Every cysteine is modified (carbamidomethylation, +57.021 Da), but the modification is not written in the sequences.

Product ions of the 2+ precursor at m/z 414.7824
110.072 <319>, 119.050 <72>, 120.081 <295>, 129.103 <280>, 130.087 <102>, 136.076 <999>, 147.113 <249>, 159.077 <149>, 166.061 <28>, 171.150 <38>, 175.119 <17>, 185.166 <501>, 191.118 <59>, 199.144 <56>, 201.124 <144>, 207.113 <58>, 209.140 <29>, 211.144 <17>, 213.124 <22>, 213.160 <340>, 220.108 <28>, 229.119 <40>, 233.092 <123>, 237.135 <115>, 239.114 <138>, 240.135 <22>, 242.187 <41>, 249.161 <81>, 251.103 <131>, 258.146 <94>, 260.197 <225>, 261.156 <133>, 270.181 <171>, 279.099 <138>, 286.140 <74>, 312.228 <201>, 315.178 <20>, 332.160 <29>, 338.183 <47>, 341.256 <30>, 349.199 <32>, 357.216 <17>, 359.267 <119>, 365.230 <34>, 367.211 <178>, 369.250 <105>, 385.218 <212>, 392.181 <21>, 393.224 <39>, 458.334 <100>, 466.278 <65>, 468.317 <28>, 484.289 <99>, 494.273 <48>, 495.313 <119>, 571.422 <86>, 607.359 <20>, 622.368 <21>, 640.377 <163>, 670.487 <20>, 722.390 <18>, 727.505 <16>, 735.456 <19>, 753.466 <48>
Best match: TGVIVVLK (confident)
Modified residues: none
Mass error: +2.7 ppm
Measured neutral mass: 827.550 Da
Residues whose order the peaks leave open: none
Annotation: 129.103 is y1-H2O, 130.087 is y1-NH3, 147.113 is y1, 159.077 is b2, 240.135 is b3-H2O, 242.187 is y2-H2O, 258.146 is b3, 260.197 is y2, 341.256 is y3-H2O, 359.267 is y3, 458.334 is y4, 571.422 is y5, 670.487 is y6, 727.505 is y7

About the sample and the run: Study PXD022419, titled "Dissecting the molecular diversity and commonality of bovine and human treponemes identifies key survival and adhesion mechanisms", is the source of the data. Recorded for this sample: material: cell pellet. Digestion of the proteins employed trypsin. Acquisition instrument: Q Exactive.